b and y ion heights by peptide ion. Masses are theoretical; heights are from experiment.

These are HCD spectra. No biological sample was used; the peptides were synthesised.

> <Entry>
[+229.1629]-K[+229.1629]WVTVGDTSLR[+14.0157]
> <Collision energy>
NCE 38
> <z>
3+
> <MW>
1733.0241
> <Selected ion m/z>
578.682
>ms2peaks
189.135 (9999) [y1]
294.218 (5898) [b1^2]
302.219 (1000) [y2]
387.257 (8700) [b2^2]
389.251 (600) [y3]
436.792 (8300) [b3^2]
487.315 (7402) [b4^2]
490.298 (8998) [y4]
536.850 (2500) [b5^2]
565.360 (1300) [b6^2]
587.428 (1200) [b1]
605.325 (600) [y5]
622.874 (8398) [b7^2]
662.347 (3999) [y6]
673.398 (1999) [b8^2]
716.914 (2800) [b9^2]
761.415 (1999) [y7]
862.463 (4199) [y8]
872.576 (400) [b3]
961.531 (1300) [y9]
973.624 (200) [b4]
1147.611 (1200) [y10]

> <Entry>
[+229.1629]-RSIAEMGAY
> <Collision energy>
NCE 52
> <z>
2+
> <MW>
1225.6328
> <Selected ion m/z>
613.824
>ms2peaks
182.081 (9999) [y1]
253.118 (600) [y2]
329.216 (1400) [b4^2]
386.271 (2600) [b1]
393.737 (2800) [b5^2]
459.257 (300) [b6^2]
473.303 (2300) [b2]
586.387 (2199) [b3]
657.424 (2199) [b4]
786.467 (2500) [b5]
917.508 (300) [b6]

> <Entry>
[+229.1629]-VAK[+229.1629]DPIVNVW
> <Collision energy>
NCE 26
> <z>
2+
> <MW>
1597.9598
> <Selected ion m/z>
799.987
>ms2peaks
205.097 (200) [y1]
304.166 (200) [y2]
329.239 (300) [b1]
400.276 (100) [b2]
418.208 (100) [y3]
541.852 (1400) [b6^2]
591.387 (2300) [b7^2]
648.408 (5698) [b8^2]
697.942 (9999) [b9^2]
727.414 (800) [y6]
757.534 (200) [b3]
872.561 (1600) [b4]
1082.697 (300) [b6]
1181.766 (400) [b7]
1270.736 (300) [y9]
1295.809 (200) [b8]

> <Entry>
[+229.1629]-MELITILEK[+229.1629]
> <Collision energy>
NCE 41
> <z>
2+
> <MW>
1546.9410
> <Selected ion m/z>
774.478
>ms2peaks
361.211 (3401) [b1]
376.276 (6098) [y1]
490.253 (9999) [b2]
505.318 (3300) [y2]
603.337 (8798) [b3]
618.402 (4699) [y3]
716.421 (5497) [b4]
731.486 (1899) [y4]
817.469 (5600) [b5]
832.534 (4099) [y5]
930.553 (2400) [b6]
945.618 (1899) [y6]
1043.637 (1400) [b7]
1058.702 (1000) [y7]
1172.680 (900) [b8]
1187.745 (800) [y8]

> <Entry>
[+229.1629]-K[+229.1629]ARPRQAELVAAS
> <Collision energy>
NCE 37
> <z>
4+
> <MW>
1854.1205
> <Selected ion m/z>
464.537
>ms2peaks
106.050 (2400) [y1]
177.087 (900) [y2]
399.264 (100) [b6^3]
407.787 (100) [b3^2]
422.943 (300) [b7^3]
460.277 (1500) [y5]
465.958 (9999) [b8^3]
503.652 (7001) [b9^3]
536.675 (7499) [b10^3]
560.354 (3899) [b11^3]
584.033 (400) [b12^3]
633.912 (100) [b7^2]
698.433 (1400) [b8^2]
754.975 (1200) [b9^2]
804.509 (600) [b10^2]
840.028 (200) [b11^2]

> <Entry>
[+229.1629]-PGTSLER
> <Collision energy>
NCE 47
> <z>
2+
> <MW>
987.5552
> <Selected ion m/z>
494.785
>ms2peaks
175.119 (9999) [y1]
304.162 (600) [y2]
384.244 (900) [b2]
417.246 (400) [y3]
485.292 (2099) [b3]
504.278 (700) [y4]
572.324 (4899) [b4]
605.325 (400) [y5]
662.347 (1100) [y6]
685.408 (700) [b5]

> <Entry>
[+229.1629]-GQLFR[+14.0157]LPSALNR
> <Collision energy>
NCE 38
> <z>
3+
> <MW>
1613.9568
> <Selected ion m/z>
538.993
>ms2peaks
175.119 (5000) [y1]
287.192 (500) [b1]
289.162 (400) [y2]
329.188 (2500) [y6^2]
415.250 (2900) [b2]
423.263 (2600) [b5^2]
470.788 (400) [y8^2]
473.283 (400) [y4]
479.805 (800) [b6^2]
528.334 (5000) [b3]
560.315 (2199) [y5]
571.848 (1800) [b8^2]
600.864 (400) [y10^2]
607.366 (5698) [b9^2]
657.368 (9999) [y6]
663.908 (2099) [b10^2]
675.403 (2400) [b4]
720.930 (3200) [b11^2]
770.452 (2500) [y7]

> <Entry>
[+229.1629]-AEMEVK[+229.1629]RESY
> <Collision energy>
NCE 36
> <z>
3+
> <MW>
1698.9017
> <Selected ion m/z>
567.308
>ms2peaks
182.081 (3593) [y1]
269.113 (2344) [y2]
301.207 (2344) [b1]
430.250 (8749) [b2]
505.795 (7499) [y6^2]
554.257 (937) [y4]
561.290 (9999) [b3]
573.833 (7499) [b6^2]
635.837 (5312) [y8^2]
700.358 (3437) [y9^2]
789.401 (2187) [b5]

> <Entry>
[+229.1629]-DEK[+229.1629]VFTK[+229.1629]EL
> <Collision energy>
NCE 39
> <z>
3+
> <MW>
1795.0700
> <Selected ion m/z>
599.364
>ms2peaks
132.102 (100) [y1]
345.197 (9999) [b1]
416.252 (4799) [b3^2]
465.787 (4599) [b4^2]
474.240 (4299) [b2]
539.321 (3999) [b5^2]
589.845 (2500) [b6^2]
618.402 (3000) [y3]
661.926 (2099) [y7^2]
719.450 (3501) [y4]
726.447 (4299) [y8^2]
831.498 (1100) [b3]
866.518 (3899) [y5]
930.566 (800) [b4]
965.587 (1600) [y6]
1077.635 (700) [b5]
1178.682 (300) [b6]

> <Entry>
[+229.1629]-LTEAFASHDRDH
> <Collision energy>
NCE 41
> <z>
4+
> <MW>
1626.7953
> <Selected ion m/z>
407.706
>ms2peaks
156.077 (3798) [y1]
214.106 (300) [y3^2]
271.104 (800) [y2]
271.620 (3200) [y4^2]
340.149 (2700) [y5^2]
343.254 (9999) [b1]
383.665 (2800) [y6^2]
419.184 (2199) [y7^2]
427.205 (2099) [y3]
444.302 (7597) [b2]
492.718 (400) [y8^2]
542.232 (5200) [y4]
573.345 (7997) [b3]
644.382 (1700) [b4]
679.291 (1800) [y5]
766.323 (1899) [y6]
837.360 (1100) [y7]

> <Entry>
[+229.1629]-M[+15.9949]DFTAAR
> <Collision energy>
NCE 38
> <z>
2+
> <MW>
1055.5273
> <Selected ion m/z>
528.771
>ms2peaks
175.119 (9999) [y1]
246.156 (500) [y2]
317.193 (1600) [y3]
418.241 (400) [y4]
492.233 (700) [b2]
565.309 (5200) [y5]
680.336 (1400) [y6]
811.386 (600) [b5]